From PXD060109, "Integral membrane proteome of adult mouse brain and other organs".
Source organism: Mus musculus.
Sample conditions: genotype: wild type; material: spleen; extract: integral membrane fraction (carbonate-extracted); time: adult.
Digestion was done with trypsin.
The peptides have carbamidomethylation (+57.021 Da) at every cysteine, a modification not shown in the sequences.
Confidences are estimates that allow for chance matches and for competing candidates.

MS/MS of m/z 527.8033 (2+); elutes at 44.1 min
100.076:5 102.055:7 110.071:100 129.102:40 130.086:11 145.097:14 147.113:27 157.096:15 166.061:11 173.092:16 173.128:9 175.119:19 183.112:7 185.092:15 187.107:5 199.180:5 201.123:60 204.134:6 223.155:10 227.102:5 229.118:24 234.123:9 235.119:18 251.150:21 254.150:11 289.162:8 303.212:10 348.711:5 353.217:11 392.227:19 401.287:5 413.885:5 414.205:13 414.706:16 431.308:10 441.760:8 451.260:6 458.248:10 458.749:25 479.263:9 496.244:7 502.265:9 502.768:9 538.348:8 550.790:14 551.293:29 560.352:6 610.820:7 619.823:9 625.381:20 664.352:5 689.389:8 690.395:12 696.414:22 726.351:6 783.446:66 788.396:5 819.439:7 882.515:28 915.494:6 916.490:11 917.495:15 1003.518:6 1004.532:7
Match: ATVSASHIIR
Estimated confidence: 0.99
Modified residues: none
Chemical formula: C45H79N15O14
Calculated mass: 1053.5931 Da
Precursor mass error: -1.0 ppm
From protein: ATP-dependent translocase ABCB1 (Abcb1a, P21447)
Measured neutral mass: 1053.592 Da
Residues whose order the peaks leave open: A1-T2
Ion assignments: 110.071 immonium H; 783.446 y7; 882.515 y8; 696.414 y6; 625.381 y5; 175.119 y1; 392.227 y7^2; 173.092 b2; 145.097 a2; 254.150 b3-H2O; 538.348 y4; 441.760 y8^2; 401.287 y3; 348.711 y6^2